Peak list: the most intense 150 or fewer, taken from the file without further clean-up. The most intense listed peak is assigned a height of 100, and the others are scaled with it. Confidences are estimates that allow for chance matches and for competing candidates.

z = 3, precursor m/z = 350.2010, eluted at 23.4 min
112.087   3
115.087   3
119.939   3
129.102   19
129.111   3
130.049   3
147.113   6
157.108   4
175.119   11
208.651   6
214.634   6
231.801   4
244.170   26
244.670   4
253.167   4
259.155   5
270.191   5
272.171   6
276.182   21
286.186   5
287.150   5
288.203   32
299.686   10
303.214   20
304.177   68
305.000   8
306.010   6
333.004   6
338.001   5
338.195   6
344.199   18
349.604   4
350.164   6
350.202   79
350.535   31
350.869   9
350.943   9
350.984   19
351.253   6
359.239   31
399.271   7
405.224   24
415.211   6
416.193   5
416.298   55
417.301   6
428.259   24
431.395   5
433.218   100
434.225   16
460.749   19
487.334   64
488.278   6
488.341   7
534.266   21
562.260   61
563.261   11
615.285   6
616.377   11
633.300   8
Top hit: RFEEALRK, near certain
Mods: none; Intensity explained: 76%; Protein match: Microtubule-associated tumor suppressor candidate 2 (MTUS2, Q5JR59); Residues: 1212-1219; Organism: Homo sapiens; Precursor neutral mass: 1047.581 Da; Residues whose order the peaks leave open: R1-F2
Peak labels: 147.113 = y1 +K, 303.214 = y2 +R, 416.298 = y3 +L, 208.651 = y3 2+, 487.334 = y4 +A, 244.170 = y4 2+, 616.377 = y5 +E, 304.177 = b2 +RF, 433.218 = b3 +E, 562.260 = b4 +E, 633.300 = b5 +A, 129.102 = y1-H2O, 286.186 = y2-NH3, 399.271 = y3-NH3, 299.686 = y5-H2O 2+, 287.150 = b2-NH3, 415.211 = b3-H2O, 416.193 = b3-NH3, 615.285 = b5-H2O, 129.111 = a1, 276.182 = a2, 405.224 = a3, 534.266 = a4, 344.199 = precursor-H2O 3+, 350.202 = precursor 3+, 270.191 = int LR, 112.087 = Imm-R-NH3, 244.670 = y4 2+ iso1, 350.535 = precursor 3+ iso1, 350.869 = precursor 3+ iso2, 417.301 = y3 iso1, 434.225 = b3 iso1, 488.341 = y4 iso1, 563.261 = b4 iso1

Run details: Sampled organism(s): Homo sapiens. Digestion protease: trypsin. Ion dissociation was performed by HCD.